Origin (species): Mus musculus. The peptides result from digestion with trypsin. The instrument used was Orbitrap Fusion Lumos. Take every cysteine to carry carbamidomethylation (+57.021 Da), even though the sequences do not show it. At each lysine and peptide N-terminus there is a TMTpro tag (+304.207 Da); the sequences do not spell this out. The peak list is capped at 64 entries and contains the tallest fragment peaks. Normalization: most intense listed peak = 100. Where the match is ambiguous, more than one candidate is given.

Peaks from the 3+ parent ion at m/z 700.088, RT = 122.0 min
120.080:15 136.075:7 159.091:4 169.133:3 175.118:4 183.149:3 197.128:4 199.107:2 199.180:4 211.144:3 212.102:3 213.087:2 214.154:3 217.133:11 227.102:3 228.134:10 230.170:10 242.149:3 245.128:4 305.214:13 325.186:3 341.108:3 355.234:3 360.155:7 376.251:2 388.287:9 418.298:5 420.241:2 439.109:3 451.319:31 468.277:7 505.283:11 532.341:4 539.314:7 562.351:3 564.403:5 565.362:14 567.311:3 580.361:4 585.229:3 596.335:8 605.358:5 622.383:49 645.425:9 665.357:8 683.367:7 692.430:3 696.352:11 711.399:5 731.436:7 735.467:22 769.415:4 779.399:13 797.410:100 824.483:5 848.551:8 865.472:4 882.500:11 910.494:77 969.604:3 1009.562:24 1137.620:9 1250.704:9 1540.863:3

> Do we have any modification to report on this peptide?
Modifications to report: none.

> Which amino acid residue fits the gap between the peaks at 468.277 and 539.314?
The distance between the peaks is 71.037, which fits the residue mass of alanine (A), 71.037.

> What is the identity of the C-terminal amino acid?
K, lysine.

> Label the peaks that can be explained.
451.319 [y1 +K] | 565.362 [y2 +N] | 622.383 [y3 +G] | 735.467 [y4 +I] | 848.551 [y5 +L] | 468.277 [b1 +Y] | 539.314 [b2 +A] | 596.335 [b3 +G] | 683.367 [b4 +S] | 797.410 [b5 +N] | 910.494 [b6 +I] | 1009.562 [b7 +V] | 1137.620 [b8 +Q] | 1250.704 [b9 +L] | 605.358 [y3-NH3] | 665.357 [b4-H2O] | 779.399 [b5-H2O] | 769.415 [a5] | 882.500 [a6] | 214.154 [int. QL-CO] | 228.134 [int. NI] | 242.149 [int. QL] | 355.234 [int. QLL] | 136.075 [Y immonium] | 305.214 [intact tag]

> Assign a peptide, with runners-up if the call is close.
  YAGSNIVQLLIGNK - almost certain, 99%

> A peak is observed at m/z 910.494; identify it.
Peak at m/z 910.494, assigned b6: the first 6 residues (YAGSNI), charge 1+.